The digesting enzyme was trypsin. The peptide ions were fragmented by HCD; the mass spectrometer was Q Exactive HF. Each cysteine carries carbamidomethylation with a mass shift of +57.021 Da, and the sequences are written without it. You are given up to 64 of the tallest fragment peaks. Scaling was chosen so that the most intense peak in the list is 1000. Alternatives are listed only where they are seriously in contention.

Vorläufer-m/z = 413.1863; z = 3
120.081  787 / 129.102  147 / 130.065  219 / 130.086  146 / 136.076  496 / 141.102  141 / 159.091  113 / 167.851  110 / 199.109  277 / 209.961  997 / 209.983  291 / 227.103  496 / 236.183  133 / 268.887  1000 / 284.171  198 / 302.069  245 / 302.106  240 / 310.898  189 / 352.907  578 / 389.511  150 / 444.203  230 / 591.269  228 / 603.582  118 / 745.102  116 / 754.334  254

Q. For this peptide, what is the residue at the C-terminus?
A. Lysine (K).

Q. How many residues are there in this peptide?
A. The peptide has 9 residues.

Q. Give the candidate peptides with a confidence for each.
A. APEWYFCHK (99%)

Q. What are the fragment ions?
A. 120.081 (immonium F), 129.102 (y1-H2O), 130.086 (y1-NH3), 136.076 (immonium Y), 141.102 (a2), 159.091 (immonium W), 284.171 (y2), 389.511 (y8+++), 444.203 (y3), 591.269 (y4), 754.334 (y5)